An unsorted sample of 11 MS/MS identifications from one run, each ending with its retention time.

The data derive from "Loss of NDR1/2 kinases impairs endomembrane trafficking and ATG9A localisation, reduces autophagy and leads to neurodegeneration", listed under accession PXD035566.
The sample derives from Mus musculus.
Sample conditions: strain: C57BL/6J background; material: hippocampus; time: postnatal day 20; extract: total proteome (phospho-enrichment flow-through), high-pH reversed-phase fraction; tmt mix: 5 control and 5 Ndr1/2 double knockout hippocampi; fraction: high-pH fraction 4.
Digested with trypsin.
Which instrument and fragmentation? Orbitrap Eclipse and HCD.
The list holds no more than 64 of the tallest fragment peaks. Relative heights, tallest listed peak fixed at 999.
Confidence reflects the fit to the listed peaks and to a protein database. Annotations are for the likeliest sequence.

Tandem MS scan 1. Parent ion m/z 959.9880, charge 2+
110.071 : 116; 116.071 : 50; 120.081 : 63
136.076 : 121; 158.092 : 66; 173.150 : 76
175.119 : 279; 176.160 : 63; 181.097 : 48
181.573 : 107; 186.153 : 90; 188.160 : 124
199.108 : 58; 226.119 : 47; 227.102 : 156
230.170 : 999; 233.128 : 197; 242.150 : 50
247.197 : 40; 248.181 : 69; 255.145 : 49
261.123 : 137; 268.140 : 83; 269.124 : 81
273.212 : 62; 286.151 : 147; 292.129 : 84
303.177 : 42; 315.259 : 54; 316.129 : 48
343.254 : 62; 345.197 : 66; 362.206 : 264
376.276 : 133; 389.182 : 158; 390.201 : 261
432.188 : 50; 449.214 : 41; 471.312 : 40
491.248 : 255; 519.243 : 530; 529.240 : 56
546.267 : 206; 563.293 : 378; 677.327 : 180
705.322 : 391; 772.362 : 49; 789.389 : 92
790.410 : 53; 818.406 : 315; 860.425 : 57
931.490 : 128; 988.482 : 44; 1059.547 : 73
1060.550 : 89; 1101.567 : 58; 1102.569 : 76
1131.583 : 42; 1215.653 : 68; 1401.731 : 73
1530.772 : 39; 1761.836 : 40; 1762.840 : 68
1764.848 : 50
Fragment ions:
y1	175.119
y2	303.177
y4	563.293
y6	789.389
y7	860.425
y8	988.482
y9	1101.567
b1	390.201
b2	519.243
b3	705.322
b4	818.406
b5	931.490
b6	1059.547
y1-NH3	158.092
y2-NH3	286.151
y3-NH3	449.214
y4-NH3	546.267
y6-NH3	772.362
a1	362.206
a2	491.248
a3	677.327
a4	790.410
int PE-CO	199.108
int PE	227.102
int PY-CO	233.128
int IQ	242.150
int PY	261.123
int YQ	292.129
int EW	316.129
int PYQ	389.182
imm(Y)	136.076
cleaved tag	230.170
b6 isotope	1060.550
y9 isotope	1102.569
Proposed peptide: [+229.1629]-C[+57.0215]EWLIQAPEPYQR - 0.99
Retention time: 106.3 min

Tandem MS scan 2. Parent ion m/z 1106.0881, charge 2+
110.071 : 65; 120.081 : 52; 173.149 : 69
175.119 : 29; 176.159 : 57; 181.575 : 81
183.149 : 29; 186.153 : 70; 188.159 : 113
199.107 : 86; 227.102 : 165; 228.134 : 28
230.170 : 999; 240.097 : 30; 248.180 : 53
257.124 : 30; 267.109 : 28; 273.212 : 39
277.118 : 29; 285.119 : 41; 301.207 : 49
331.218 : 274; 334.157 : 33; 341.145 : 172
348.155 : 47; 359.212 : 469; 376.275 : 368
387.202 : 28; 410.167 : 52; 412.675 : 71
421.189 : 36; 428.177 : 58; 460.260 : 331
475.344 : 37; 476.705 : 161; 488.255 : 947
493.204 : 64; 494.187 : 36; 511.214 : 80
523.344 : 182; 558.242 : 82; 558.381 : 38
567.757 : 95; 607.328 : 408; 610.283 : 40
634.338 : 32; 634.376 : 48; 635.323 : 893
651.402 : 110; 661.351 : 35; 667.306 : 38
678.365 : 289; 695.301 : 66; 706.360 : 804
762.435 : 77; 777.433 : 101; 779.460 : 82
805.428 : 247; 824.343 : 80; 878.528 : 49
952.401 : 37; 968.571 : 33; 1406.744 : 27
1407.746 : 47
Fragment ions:
y1	376.275
y2	523.344
y3	651.402
y4	779.460
y5	878.528
y10	1406.744
b1	359.212
b2	488.255
b3	635.323
b4	706.360
b5	805.428
y3-NH3	634.376
y4-NH3	762.435
a1	331.218
a2	460.260
a3	607.328
a4	678.365
a5	777.433
int PE-CO	199.107
int PE	227.102
int VQ	228.134
int QQ	257.124
int EF	277.118
int PEN	341.145
int EFA	348.155
int PENS	428.177
imm(F)	120.081
cleaved tag	230.170
Proposed peptide: [+229.1629]-EEFAVPENSTVQQFK[+229.1629] - 0.99
Retention time: 99.3 min

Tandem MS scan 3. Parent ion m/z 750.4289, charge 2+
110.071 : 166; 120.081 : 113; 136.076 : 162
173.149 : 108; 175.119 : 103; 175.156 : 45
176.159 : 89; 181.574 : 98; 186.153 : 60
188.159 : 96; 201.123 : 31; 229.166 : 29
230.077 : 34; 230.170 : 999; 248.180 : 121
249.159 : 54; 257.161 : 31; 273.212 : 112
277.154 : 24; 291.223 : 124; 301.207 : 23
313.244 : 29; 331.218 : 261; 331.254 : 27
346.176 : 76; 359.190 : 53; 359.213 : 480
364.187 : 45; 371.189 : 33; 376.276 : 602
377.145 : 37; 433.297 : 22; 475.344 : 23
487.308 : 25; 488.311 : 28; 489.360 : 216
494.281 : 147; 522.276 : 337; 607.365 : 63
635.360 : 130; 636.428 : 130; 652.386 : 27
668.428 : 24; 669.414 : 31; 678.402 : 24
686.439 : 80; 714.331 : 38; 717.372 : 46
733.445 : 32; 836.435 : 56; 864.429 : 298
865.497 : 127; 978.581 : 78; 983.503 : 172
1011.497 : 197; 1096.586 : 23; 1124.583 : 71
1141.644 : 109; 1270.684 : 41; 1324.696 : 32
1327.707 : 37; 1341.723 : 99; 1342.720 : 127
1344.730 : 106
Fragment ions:
y1	376.276
y2	489.360
y3	636.428
y5	865.497
y6	978.581
y7	1141.644
b1	359.213
b2	522.276
b3	635.360
b5	864.429
b6	1011.497
b7	1124.583
y4-NH3	733.445
a1	331.218
a2	494.281
a3	607.365
a5	836.435
a6	983.503
a7	1096.586
int DN	230.077
int YL-CO	249.159
int YL	277.154
int DNF	377.145
imm(F)	120.081
imm(Y)	136.076
cleaved tag	230.170
Proposed peptide: [+229.1629]-EYLDNFIK[+229.1629] - 0.99
Retention time: 109.6 min

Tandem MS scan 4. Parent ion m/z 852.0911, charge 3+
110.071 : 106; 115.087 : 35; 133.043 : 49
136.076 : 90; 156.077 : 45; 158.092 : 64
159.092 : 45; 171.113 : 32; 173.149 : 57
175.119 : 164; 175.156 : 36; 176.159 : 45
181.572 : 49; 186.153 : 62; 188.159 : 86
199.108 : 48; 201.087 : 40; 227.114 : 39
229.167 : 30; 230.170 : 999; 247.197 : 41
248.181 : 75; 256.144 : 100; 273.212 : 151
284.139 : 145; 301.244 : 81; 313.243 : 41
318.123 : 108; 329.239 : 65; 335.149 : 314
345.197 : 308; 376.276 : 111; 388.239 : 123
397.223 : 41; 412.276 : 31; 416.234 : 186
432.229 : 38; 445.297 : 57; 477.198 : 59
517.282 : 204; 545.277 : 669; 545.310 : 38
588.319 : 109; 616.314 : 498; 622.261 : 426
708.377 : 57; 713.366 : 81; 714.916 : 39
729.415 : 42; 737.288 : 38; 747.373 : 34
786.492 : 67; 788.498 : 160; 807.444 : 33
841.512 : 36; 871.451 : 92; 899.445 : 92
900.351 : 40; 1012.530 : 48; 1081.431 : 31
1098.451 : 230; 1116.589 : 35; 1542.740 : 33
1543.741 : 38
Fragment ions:
y1	175.119
y2	335.149
y5	622.261
y6	737.288
y7	900.351
y9	1098.451
y11	1542.740
b1	345.197
b2	416.234
b3	545.277
b4	616.314
b5	713.366
b6	899.445
b7	1012.530
y1-NH3	158.092
y2-NH3	318.123
y9-NH3	1081.431
a2	388.239
a3	517.282
a4	588.319
a6	871.451
int PT-CO	171.113
int PT	199.108
int AE	201.087
int PW-CO	256.144
int PW	284.139
int PWL	397.223
int SK[+229.1629]	445.297
int PTYD	477.198
int PWLSK[+229.1629]	841.512
imm(C(cam))	133.043
imm(Y)	136.076
imm(W)	159.092
cleaved tag	230.170
y11 isotope	1543.741
Proposed peptide: [+229.1629]-DAEAPWLSK[+229.1629]PTYDSAEC[+57.0215]R - 0.99
Retention time: 85.5 min

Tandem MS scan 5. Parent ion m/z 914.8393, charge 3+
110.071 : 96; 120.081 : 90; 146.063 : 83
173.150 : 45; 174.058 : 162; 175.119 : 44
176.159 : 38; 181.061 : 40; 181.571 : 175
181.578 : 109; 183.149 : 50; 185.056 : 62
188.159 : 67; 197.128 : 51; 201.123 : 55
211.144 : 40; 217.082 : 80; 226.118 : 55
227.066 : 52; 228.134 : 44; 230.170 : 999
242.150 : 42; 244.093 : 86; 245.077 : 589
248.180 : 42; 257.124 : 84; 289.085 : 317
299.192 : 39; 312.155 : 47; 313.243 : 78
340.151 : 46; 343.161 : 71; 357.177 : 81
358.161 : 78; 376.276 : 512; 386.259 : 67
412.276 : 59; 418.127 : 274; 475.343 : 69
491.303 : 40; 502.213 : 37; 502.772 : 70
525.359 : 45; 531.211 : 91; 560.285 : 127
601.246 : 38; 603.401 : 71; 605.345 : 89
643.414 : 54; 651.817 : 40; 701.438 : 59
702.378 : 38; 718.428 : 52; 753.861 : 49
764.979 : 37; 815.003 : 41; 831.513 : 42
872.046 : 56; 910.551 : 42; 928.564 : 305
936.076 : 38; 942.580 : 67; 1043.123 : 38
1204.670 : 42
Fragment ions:
y1	376.276
y2	491.303
y3	605.345
y4	718.428
y5	831.513
y6	928.564
y7 2+	643.414
y10 2+	815.003
b1	174.058
b2	289.085
b3	418.127
b4	531.211
y6-H2O	910.551
a1	146.063
int DEL-H2O	340.151
int QDV	343.161
int LQD	357.177
int DEL	358.161
int TEIK[+229.1629]	701.438
cleaved tag	230.170
Proposed peptide: [+42.0106]-MDELQDVQLTEIK[+229.1629]PLLNDK[+229.1629] - 0.99
Retention time: 157.1 min

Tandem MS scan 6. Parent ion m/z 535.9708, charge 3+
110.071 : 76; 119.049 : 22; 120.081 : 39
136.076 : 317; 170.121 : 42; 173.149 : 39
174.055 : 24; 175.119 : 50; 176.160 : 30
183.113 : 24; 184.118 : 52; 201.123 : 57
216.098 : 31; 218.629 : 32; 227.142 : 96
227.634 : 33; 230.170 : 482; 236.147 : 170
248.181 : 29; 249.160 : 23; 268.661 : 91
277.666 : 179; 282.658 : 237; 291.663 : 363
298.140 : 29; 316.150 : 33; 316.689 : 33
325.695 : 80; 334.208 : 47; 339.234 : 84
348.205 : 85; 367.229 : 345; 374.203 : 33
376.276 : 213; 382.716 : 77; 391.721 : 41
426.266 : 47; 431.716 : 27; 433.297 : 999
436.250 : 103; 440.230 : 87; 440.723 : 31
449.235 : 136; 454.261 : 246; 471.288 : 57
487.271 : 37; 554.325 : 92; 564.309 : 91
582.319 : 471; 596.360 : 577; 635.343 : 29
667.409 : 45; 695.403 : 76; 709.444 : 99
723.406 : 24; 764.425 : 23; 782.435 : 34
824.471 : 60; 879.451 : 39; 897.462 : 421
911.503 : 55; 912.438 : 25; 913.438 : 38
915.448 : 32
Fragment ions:
y1	376.276
y2	433.297
y3	596.360
y4	709.444
y5	824.471
y6	911.503
b1	367.229
b1 2+	184.118
b2	454.261
b2 2+	227.634
b3	582.319
b3 2+	291.663
b4	695.403
b4 2+	348.205
b5	782.435
b5 2+	391.721
b6	897.462
b6 2+	449.235
b2-H2O	436.250
b2-H2O 2+	218.629
b3-H2O	564.309
b3-H2O 2+	282.658
b5-H2O	764.425
b5-H2O 2+	382.716
b6-H2O	879.451
b6-H2O 2+	440.230
b6-NH3 2+	440.723
a1	339.234
a2	426.266
a3	554.325
a4	667.409
int LS-H2O	183.113
int LS	201.123
int SQ	216.098
int LSD-H2O	298.140
int LSD	316.150
imm(H)	110.071
imm(Y)	136.076
cleaved tag	230.170
Proposed peptide: [+229.1629]-HSQLSDLYGK[+229.1629] - 0.99
Retention time: 56.8 min

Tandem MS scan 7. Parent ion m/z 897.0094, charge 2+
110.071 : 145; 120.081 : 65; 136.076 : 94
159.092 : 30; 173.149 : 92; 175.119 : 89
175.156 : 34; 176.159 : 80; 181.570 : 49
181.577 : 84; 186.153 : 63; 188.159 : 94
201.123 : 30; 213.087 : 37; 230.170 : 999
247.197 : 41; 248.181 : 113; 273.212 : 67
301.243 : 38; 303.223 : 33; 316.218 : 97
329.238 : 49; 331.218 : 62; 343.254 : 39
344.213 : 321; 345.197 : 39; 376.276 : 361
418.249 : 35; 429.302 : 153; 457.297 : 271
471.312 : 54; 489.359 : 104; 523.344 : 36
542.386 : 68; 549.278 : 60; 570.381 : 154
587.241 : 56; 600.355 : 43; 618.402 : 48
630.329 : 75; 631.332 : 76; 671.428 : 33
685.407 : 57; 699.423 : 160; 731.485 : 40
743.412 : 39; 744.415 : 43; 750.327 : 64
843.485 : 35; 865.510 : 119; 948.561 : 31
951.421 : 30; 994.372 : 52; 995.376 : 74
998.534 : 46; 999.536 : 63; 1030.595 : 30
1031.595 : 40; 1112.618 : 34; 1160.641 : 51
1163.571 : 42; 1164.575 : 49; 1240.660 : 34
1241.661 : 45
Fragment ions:
y1	376.276
y2	489.359
y3	618.402
y4	731.485
b1	344.213
b2	457.297
b3	570.381
b4	699.423
y7-CH4SO	1030.595
b7-CH4SO	998.534
b9-CH4SO	1240.660
a1	316.218
a2	429.302
a3	542.386
a4	671.428
cleaved tag	230.170
b9-CH4SO isotope	1241.661
Proposed peptide: [+229.1629]-NLIEM[+15.9949]SELEIK[+229.1629] - 0.99
Retention time: 106.6 min

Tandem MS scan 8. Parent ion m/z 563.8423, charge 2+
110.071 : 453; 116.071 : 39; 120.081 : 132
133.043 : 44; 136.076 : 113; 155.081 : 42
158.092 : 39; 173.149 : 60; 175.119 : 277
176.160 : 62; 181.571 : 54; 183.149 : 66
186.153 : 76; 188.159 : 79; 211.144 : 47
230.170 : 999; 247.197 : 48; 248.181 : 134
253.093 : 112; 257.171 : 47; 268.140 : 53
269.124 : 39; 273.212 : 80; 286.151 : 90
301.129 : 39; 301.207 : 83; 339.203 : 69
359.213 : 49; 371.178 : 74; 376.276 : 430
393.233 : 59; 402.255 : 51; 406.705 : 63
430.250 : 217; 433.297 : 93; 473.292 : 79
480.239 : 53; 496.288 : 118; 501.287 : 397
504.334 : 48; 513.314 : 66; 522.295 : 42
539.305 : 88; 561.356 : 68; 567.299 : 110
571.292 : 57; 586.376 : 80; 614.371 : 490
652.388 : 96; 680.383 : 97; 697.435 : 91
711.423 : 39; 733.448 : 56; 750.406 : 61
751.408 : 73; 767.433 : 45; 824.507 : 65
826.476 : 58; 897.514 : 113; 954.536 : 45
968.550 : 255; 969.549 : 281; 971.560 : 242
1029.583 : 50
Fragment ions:
y1	175.119
y4	513.314
y6	697.435
y7	826.476
b1	301.207
b2	430.250
b3	501.287
b4	614.371
b5	711.423
b6	824.507
y1-NH3	158.092
y2-NH3	286.151
y4-NH3	496.288
a1	273.212
a2	402.255
a3	473.292
a4	586.376
int PLQ	339.203
cleaved tag	230.170
Proposed peptide: [+229.1629]-AEALPLQR - 0.99
Retention time: 55.5 min

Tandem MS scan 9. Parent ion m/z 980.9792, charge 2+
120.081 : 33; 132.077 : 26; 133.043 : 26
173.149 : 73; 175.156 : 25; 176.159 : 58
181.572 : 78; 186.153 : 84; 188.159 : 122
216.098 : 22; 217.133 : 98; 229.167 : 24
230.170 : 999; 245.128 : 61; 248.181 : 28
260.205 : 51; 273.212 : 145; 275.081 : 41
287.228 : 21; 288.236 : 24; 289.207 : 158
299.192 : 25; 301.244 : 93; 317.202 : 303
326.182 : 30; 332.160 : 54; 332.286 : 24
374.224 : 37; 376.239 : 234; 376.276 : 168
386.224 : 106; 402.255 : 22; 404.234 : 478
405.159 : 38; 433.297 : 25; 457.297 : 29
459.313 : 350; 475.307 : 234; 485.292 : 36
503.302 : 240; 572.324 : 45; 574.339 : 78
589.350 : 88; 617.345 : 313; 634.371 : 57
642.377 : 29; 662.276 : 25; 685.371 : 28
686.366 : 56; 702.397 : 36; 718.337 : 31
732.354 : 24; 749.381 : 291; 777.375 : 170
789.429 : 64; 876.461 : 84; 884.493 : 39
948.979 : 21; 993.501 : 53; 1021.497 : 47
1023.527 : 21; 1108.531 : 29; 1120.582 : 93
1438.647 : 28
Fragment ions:
y1	376.276
b1	317.202
b2	404.234
b3	503.302
b4	617.345
b5	777.375
b7	1021.497
b8	1108.531
b11	1438.647
y2-CH4SO	459.313
y3-CH4SO	574.339
y4-CH4SO	702.397
y5-CH4SO	789.429
y6-CH4SO	876.461
y7-CH4SO	1023.527
y8-CH4SO	1120.582
b2-H2O	386.224
b3-H2O	485.292
a1	289.207
a2	376.239
a3	475.307
a4	589.350
a5	749.381
a7	993.501
parent-CH4SO 2+	948.979
int SQ	216.098
int PF-CO	217.133
int PF	245.128
int NC[+57.0215]	275.081
int PFS	332.160
int C[+57.0215]PF	405.159
int PFSSQD	662.276
imm(F)	120.081
imm(C(cam))	133.043
cleaved tag	230.170
Proposed peptide: [+229.1629]-SSVNC[+57.0215]PFSSQDM[+15.9949]K[+229.1629] - 0.99
Retention time: 56.0 min

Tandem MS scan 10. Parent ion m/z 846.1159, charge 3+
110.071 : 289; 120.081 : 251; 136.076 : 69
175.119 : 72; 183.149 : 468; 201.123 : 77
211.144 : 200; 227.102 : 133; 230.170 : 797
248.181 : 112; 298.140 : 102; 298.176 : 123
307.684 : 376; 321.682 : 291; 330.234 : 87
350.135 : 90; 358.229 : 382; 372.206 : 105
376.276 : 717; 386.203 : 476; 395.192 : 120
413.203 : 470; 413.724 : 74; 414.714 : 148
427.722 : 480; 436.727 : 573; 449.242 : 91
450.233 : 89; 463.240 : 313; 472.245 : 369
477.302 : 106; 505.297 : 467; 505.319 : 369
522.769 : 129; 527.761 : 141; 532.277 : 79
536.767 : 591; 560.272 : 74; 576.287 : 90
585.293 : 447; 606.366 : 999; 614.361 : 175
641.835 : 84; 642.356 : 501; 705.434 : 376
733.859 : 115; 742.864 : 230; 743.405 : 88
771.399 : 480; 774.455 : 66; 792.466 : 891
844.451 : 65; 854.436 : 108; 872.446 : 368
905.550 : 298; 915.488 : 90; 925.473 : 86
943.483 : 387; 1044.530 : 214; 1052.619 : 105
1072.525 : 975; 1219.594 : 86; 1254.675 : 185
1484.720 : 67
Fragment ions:
y1	376.276
y2	505.319
y3	606.366
y4	705.434
y5	792.466
y6	905.550
y7	1052.619
y9	1254.675
b1	358.229
b2	505.297
b3	642.356
b3 2+	321.682
b4	771.399
b4 2+	386.203
b5	872.446
b5 2+	436.727
b6	943.483
b6 2+	472.245
b7	1072.525
b7 2+	536.767
b8 2+	585.293
b9 2+	641.835
b11	1484.720
b11 2+	742.864
y5-H2O	774.455
b5-H2O	854.436
b5-H2O 2+	427.722
b6-H2O	925.473
b6-H2O 2+	463.240
b7-H2O 2+	527.761
b8-H2O 2+	576.287
b11-H2O 2+	733.859
a1	330.234
a2	477.302
a3	614.361
a4	743.405
a5	844.451
a6	915.488
a7	1044.530
int PI-CO	183.149
int IS	201.123
int PI	211.144
int EP	227.102
int AEP	298.140
int PIS	298.176
int SDF	350.135
int PISD	413.203
int PISDF	560.272
imm(H)	110.071
imm(F)	120.081
cleaved tag	230.170
Proposed peptide: [+229.1629]-QFHETAEPISDFLSVTEK[+229.1629] - 0.99
Retention time: 118.5 min

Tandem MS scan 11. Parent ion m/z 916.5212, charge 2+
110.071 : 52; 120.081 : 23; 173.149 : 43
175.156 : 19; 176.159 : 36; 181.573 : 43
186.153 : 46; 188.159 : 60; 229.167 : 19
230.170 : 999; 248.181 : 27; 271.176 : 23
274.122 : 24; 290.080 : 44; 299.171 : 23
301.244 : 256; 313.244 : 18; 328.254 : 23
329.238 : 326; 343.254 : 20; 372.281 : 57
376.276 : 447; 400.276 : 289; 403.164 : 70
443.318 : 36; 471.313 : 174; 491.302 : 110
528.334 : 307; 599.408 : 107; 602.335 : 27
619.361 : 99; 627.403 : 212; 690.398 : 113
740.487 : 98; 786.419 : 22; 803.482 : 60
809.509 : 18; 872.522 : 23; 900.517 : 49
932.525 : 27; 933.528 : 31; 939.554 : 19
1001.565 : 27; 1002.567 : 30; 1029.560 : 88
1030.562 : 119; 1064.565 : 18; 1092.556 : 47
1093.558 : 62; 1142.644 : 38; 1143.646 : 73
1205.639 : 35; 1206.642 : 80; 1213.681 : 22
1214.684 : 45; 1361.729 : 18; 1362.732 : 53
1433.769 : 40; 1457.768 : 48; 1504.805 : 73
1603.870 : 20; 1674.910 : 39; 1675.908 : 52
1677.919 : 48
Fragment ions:
y1	376.276
y2	491.302
y3	619.361
y4	690.398
y5	803.482
y6	932.525
y7	1092.556
y8	1205.639
y10	1361.729
b1	329.238
b2	400.276
b3	471.313
b4	528.334
b5	627.403
b6	740.487
b7	900.517
b8	1029.560
b9	1142.644
b10	1213.681
y3-NH3	602.335
a1	301.244
a2	372.281
a3	443.318
a5	599.408
a7	872.522
a8	1001.565
int LC[+57.0215]	274.122
int C[+57.0215]E	290.080
int AAGV	299.171
int LC[+57.0215]E	403.164
cleaved tag	230.170
y6 isotope	933.528
a8 isotope	1002.567
y7 isotope	1093.558
Proposed peptide: [+229.1629]-VAAGVLC[+57.0215]ELAQDK[+229.1629] - 0.99
Retention time: 121.9 min